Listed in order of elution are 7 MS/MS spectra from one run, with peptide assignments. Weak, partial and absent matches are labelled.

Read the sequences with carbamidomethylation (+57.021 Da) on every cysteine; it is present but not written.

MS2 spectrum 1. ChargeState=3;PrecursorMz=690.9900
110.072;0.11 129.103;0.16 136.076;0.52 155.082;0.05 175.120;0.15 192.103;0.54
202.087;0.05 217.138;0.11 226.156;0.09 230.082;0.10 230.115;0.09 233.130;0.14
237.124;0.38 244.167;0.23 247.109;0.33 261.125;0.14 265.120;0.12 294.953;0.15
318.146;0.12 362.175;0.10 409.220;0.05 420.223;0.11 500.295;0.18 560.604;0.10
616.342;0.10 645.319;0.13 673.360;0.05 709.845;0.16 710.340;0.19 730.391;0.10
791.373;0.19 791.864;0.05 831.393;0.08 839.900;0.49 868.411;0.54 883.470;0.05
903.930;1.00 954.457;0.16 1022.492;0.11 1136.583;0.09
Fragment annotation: 175.120 (y1 +R), 420.223 (y4 +SAS), 616.342 (y6 +PV), 645.319 (y11^2), 709.845 (y12^2 +E), 791.373 (y13^2 +Y), 839.900 (y14^2 +P), 868.411 (y15^2 +G), 903.930 (y16^2 +A), 954.457 (y17^2 +T), 265.120 (b2 +YT), 831.393 (y14-17^2), 247.109 (b2-18), 318.146 (b3-18), 237.124 (a2), 155.082 (internal GP), 230.115 (internal TAG), 233.130 (internal PY-28), 261.125 (internal PY), 136.076 (imm. Y), 710.340 (y12^2+i)
Peptide: YTAGPYECEIRN(deam)PVSASR
Match probability: 0.99

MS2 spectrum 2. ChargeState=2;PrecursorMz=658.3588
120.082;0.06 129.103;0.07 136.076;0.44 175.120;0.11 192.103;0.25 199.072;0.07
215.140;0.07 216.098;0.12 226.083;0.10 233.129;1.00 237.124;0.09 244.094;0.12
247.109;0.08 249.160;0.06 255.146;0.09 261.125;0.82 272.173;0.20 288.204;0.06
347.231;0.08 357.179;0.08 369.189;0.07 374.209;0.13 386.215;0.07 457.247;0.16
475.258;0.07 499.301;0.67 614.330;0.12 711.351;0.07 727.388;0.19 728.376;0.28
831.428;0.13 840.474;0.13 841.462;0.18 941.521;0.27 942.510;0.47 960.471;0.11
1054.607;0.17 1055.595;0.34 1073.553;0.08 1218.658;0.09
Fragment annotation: 175.120 (y1 +R), 272.173 (y2 +P), 386.215 (y3 +N), 499.301 (y4 +L), 614.330 (y5 +N(deam)), 728.376 (y6 +N), 841.462 (y7 +I), 942.510 (y8 +T), 1055.595 (y9 +I), 1218.658 (y10 +Y), 261.125 (b2 +PY), 374.209 (b3 +I), 475.258 (b4 +T), 255.146 (y2-17), 369.189 (y3-17), 711.351 (y6-17), 457.247 (b4-18), 233.129 (a2), 215.140 (internal IT), 136.076 (imm. Y)
Peptide: PYITINN(deam)LNPR
Match probability: 0.99

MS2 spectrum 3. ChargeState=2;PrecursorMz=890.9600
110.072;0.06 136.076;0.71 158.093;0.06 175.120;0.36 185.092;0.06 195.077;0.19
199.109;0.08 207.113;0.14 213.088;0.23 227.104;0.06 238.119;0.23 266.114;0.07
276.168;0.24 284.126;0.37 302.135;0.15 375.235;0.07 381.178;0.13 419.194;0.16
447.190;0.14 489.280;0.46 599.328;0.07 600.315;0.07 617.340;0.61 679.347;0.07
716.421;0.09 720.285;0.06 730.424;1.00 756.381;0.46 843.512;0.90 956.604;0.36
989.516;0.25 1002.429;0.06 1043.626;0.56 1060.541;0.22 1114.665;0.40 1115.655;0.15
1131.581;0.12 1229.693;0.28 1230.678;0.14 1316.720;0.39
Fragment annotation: 175.120 (y1 +R), 276.168 (y2 +T), 375.235 (y3 +V), 489.280 (y4 +N), 617.340 (y5 +Q), 730.424 (y6 +I), 843.512 (y7 +L), 1043.626 (y9 +SL), 1114.665 (y10 +A), 1229.693 (y11 +N(deam)), 1316.720 (y12 +S), 302.135 (b3 +ETA), 158.093 (y1-17), 599.328 (y5-18), 600.315 (y5-17), 213.088 (b2-18), 284.126 (b3-18), 447.190 (b4-18), 720.285 (b7-18), 136.076 (imm. Y)
Peptide: ETAYSN(deam)ASLLIQNVTR
Match probability: 0.99

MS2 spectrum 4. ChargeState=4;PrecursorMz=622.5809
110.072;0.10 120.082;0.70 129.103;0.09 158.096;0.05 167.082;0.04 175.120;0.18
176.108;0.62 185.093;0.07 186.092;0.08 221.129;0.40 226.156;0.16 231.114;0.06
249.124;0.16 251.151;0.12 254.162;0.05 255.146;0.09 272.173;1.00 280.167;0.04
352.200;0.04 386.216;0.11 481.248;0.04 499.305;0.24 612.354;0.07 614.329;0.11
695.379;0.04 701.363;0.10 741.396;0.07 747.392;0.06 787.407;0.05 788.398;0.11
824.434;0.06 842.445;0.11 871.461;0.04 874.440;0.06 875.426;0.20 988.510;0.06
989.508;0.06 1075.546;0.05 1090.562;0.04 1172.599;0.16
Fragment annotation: 175.120 (y1 +R), 272.173 (y2 +P), 386.216 (y3 +N), 499.305 (y4 +L), 614.329 (y5 +N(deam)), 701.363 (y6 +S), 788.398 (y7 +S), 875.426 (y8 +S), 988.510 (y9 +I), 1075.546 (y10 +S), 1172.599 (y11 +P), 249.124 (b2 +FT), 747.392 (b6), 989.508 (b8 +LE), 1090.562 (b9 +T), 158.096 (y1-17), 254.162 (y2-18), 255.146 (y2-17), 231.114 (b2-18), 741.396 (b13-18^2), 221.129 (a2), 167.082 (internal PS-18), 185.093 (internal PS), 226.156 (internal PK), 251.151 (internal LH), 352.200 (internal TLH), 110.072 (imm. H), 120.082 (imm. F)
Peptide: FTFTLHLETPKPSISSSN(deam)LNPR
Match probability: 0.98

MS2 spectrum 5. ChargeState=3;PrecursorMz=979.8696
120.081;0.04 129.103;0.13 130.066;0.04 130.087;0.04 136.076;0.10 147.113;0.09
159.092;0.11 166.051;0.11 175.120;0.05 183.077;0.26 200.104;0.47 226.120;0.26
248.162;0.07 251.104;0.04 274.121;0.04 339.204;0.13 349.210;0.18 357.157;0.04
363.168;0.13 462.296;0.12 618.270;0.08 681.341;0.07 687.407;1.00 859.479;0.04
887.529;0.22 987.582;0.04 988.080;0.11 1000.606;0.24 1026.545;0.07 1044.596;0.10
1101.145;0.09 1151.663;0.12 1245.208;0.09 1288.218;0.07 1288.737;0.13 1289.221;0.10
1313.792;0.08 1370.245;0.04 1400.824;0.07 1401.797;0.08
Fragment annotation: 147.113 (y1 +K), 248.162 (y2 +T), 349.210 (y3 +T), 462.296 (y4 +I), 687.407 (y6 +PQ), 887.529 (y8 +SI), 1000.606 (y9 +L), 1313.792 (y12 +GQK), 1400.824 (y13 +S), 987.582 (y18^2), 1044.596 (y19^2 +N), 1101.145 (y20^2 +I), 1151.663 (y21^2 +T), 1288.218 (y23^2 +SW), 200.104 (b2 +AQ), 363.168 (b3 +Y), 129.103 (y1-18), 130.087 (y1-17), 183.077 (b2-17), 618.270 (b5-18), 226.120 (internal PQ), 251.104 (internal YS), 274.121 (internal SW), 339.204 (internal IPQ), 120.081 (imm. F), 136.076 (imm. Y), 159.092 (imm. W)
Peptide: AQYSWTINGKFQLSGQKLSIPQITTK
Match probability: 0.99

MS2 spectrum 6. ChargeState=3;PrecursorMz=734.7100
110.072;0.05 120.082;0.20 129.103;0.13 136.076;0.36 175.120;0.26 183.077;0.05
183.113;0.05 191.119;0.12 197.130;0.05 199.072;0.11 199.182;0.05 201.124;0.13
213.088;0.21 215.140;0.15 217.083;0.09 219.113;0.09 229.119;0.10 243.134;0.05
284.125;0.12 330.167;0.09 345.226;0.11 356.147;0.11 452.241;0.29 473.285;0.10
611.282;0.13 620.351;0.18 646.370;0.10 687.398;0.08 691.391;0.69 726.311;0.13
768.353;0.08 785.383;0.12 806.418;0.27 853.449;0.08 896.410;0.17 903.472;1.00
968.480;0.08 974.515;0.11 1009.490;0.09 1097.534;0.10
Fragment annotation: 175.120 (y1 +R), 345.226 (y3 +GL), 473.285 (y4 +Q), 620.351 (y5 +F), 691.391 (y6 +A), 806.418 (y7 +D), 903.472 (y8 +P), 452.241 (y8^2), 974.515 (y9 +A), 229.119 (b2 +ID), 785.383 (b7), 768.353 (b7-17), 968.480 (b9-17), 201.124 (a2), 191.119 (internal AF-28), 199.072 (internal SE-18), 213.088 (internal PD), 215.140 (internal EL-28), 217.083 (internal SE), 219.113 (internal AF), 243.134 (internal EL), 284.125 (internal APD), 330.167 (internal ISE), 120.082 (imm. F)
Peptide: IDLSNNQISELAPDAFQGLR as its M+1 isotope
Match probability: 0.30
Alternatives: IDLSNN(deam)QISELAPDAFQGLR 0.25; IDLSN(deam)NQISELAPDAFQGLR 0.15; IDLSNNQ(deam)ISELAPDAFQGLR 0.15

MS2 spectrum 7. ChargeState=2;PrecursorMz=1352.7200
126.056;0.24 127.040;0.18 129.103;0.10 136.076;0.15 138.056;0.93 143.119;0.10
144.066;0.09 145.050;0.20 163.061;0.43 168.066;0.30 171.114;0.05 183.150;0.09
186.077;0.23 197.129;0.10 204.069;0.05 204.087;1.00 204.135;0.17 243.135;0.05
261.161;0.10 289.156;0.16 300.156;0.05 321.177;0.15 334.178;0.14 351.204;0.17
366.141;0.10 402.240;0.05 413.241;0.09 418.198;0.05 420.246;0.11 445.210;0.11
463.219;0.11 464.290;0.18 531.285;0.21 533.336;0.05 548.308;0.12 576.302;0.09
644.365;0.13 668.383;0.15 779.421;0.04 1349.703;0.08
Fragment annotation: 321.177 (y3 +SSK), 420.246 (y4 +V), 334.178 (b3 +YGI), 463.219 (b4 +E), 576.302 (b5 +I), 129.103 (y1-18), 445.210 (b4-18), 548.308 (a5), 136.076 (imm. Y)
Peptide: YGIEILPLPVMGGQSQSSDVVIVSSK as its M+1 isotope
Match probability: 0.60

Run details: Sample origin: Homo sapiens. The digestion used trypsin. The fragments were produced by HCD.